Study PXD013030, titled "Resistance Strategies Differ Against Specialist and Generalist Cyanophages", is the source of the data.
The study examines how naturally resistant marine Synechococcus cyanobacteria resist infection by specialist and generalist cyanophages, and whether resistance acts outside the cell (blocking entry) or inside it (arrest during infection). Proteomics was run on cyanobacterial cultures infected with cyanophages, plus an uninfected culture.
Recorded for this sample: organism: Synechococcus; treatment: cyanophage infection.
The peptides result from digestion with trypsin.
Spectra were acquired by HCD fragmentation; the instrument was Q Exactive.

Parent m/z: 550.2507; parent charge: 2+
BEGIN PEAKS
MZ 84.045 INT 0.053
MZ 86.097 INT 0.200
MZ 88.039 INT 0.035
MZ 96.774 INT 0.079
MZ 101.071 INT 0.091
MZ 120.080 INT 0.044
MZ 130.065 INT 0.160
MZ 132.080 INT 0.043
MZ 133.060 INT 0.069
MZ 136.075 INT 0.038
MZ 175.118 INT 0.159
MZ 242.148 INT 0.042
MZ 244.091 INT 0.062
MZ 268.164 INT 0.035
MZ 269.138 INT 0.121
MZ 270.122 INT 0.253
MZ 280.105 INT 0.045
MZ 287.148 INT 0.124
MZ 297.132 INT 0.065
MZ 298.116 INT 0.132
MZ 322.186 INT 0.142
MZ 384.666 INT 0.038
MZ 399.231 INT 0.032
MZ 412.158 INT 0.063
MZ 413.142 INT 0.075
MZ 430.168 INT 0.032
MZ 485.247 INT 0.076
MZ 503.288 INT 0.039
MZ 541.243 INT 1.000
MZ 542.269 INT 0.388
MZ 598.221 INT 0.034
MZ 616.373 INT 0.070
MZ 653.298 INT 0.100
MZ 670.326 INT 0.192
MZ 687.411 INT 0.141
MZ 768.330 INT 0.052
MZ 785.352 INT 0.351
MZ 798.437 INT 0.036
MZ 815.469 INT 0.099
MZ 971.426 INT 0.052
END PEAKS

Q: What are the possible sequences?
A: QWDQGYFR, probability 99%

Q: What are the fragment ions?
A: 541.243 is precursor-H2O 2+; 542.269 is y4; 785.352 is y6; 670.326 is y5; 175.118 is y1; 322.186 is y2; 298.116 is b2-NH3; 287.148 is a2; 653.298 is y5-NH3; 101.071 is a1; 485.247 is y3; 413.142 is b3-NH3; 297.132 is b2-H2O; 412.158 is b3-H2O; 244.091 is internal DQ; 84.045 is imm(Q-NH3); 768.330 is y6-NH3; 971.426 is y7; 120.080 is imm(F); 384.666 is y6-NH3 2+; 136.075 is imm(Y); 88.039 is imm(D); 598.221 is b5-NH3; 430.168 is b3